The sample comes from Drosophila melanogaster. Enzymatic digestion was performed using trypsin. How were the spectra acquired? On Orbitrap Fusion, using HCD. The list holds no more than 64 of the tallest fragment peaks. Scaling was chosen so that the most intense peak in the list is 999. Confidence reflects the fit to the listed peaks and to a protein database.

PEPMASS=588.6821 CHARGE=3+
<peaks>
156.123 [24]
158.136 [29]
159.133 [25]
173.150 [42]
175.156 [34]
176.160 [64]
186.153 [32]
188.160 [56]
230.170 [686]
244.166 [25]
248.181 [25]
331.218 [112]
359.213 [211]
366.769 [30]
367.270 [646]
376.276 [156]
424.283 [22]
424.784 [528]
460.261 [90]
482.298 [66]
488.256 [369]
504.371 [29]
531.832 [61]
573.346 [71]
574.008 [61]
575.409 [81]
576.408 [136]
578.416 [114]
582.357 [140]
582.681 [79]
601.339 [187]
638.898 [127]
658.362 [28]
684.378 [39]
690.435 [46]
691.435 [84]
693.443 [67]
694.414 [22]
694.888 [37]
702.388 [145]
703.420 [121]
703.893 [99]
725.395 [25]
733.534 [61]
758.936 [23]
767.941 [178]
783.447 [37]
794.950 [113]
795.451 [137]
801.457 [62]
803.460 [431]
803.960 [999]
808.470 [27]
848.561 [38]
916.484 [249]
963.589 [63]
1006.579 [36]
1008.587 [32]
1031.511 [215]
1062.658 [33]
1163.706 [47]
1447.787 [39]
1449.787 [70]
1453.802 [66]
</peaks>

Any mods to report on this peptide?
Yes, it bears a TMT 6/10/11-plex tag on the N-terminus, a TMT 6/10/11-plex tag on K8 and a TMT 6/10/11-plex tag on K9.

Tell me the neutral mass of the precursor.
Using (m/z − 1.00728) × 3, the mass is 1763.024 Da.

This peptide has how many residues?
The peptide has 9 residues.

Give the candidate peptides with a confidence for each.
[TMT6plex]-EEITVDDK[TMT6plex]K[TMT6plex]
Reliability: confident, 99%

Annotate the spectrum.
230.170,tag ion
331.218,a1+
359.213,b1+
367.270,y2++
376.276,y1+
424.784,y3++
460.261,a2+
482.298,y4++
488.256,b2+
531.832,y5++
573.346,a3+
582.357,y6++
582.681,precursor-H2O+++
601.339,b3+
638.898,y7++
684.378,b4-H2O+
694.414,y8-H2O++
694.888,b8++
702.388,b4+
703.420,y8++
733.534,y2+
783.447,b5-H2O+
801.457,b5+
848.561,y3+
916.484,b6+
963.589,y4+
1031.511,b7+
1062.658,y5+
1163.706,y6+